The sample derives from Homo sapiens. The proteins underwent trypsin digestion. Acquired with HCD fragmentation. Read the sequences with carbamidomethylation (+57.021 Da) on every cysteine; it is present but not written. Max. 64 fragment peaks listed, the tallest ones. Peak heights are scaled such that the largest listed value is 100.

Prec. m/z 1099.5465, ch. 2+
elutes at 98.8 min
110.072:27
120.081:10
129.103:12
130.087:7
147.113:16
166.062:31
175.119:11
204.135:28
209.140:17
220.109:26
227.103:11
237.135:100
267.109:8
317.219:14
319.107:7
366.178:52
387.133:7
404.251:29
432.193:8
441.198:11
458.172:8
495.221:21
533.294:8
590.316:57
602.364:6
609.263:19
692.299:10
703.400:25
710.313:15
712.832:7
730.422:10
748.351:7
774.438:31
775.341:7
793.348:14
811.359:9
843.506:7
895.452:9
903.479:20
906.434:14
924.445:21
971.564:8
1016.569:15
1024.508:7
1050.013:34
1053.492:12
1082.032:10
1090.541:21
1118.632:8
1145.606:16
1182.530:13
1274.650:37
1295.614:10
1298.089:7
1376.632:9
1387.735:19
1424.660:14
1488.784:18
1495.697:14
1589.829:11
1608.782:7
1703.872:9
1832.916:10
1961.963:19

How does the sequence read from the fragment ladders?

The precursor at m/z 1099.5465, charge 2+, has a neutral mass of 2197.078 Da.

Reading the y ions from the C-terminus, with water plus a proton (19.018) as the start:
y1 147.113: +128.095 = K
y2 204.135: +57.022 = G
y3 317.219: +113.084 = L/I
y4 404.251: +87.032 = S
y5 533.294: +129.043 = E
y6 590.316: +57.022 = G
y7 703.400: +113.084 = L/I
y8 774.438: +71.038 = A
y9 903.479: +129.041 = E
y10 1016.569: +113.090 = L/I
y11 1145.606: +129.037 = E
y12 1274.650: +129.044 = E
y13 1387.735: +113.085 = L/I
y14 1488.784: +101.049 = T
y15 1589.829: +101.045 = T
y16 1703.872: +114.043 = N
y17 1832.916: +129.044 = E
y18 1961.963: +129.047 = E
Last y ion to MH+: 236.12 = a gap, perhaps H + V

With a proton (1.007) as the starting point, the b ladder from the N-terminus reads:
b2 237.135: +236.128 = a gap, perhaps H + V
b3 366.178: +129.043 = E
b4 495.221: +129.043 = E
b5 609.263: +114.042 = N
b6 710.313: +101.050 = T
b7 811.359: +101.046 = T
b8 924.445: +113.086 = L/I
b9 1053.492: +129.047 = E
b10 1182.530: +129.038 = E
b11 1295.614: +113.084 = L/I
b12 1424.660: +129.046 = E
b13 1495.697: +71.037 = A
b14 1608.782: +113.085 = L/I

That gives [236.128]EENTTLEELEALGESLGK; these steps do not settle the rest. Leu and Ile weigh the same, so both are written L.

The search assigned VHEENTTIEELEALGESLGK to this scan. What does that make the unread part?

Gap 236.128 -> VH (236.127)
Peptide mass: 2197.075 Da (calculated).

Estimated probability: 0.99
Peak labels: 147.113 -> y1 | 204.135 -> y2 | 317.219 -> y3 | 404.251 -> y4 | 533.294 -> y5 | 590.316 -> y6 | 703.400 -> y7 | 774.438 -> y8 | 903.479 -> y9 | 1016.569 -> y10 | 1145.606 -> y11 | 1274.650 -> y12 | 1387.735 -> y13 | 1488.784 -> y14 | 1589.829 -> y15 | 1703.872 -> y16 | 1832.916 -> y17 | 1961.963 -> y18 | 1050.013 -> y19²⁺ | 237.135 -> b2 | 366.178 -> b3 | 495.221 -> b4 | 609.263 -> b5 | 710.313 -> b6 | 811.359 -> b7 | 924.445 -> b8 | 1053.492 -> b9 | 1182.530 -> b10 | 1295.614 -> b11 | 1424.660 -> b12 | 712.832 -> b12²⁺ | 1495.697 -> b13 | 748.351 -> b13²⁺ | 1608.782 -> b14 | 129.103 -> y1-H2O | 130.087 -> y1-NH3 | 692.299 -> b6-H2O | 793.348 -> b7-H2O | 906.434 -> b8-H2O | 209.140 -> a2 | 1090.541 -> precursor-H2O²⁺ | 267.109 -> internal HE | 110.072 -> Imm-H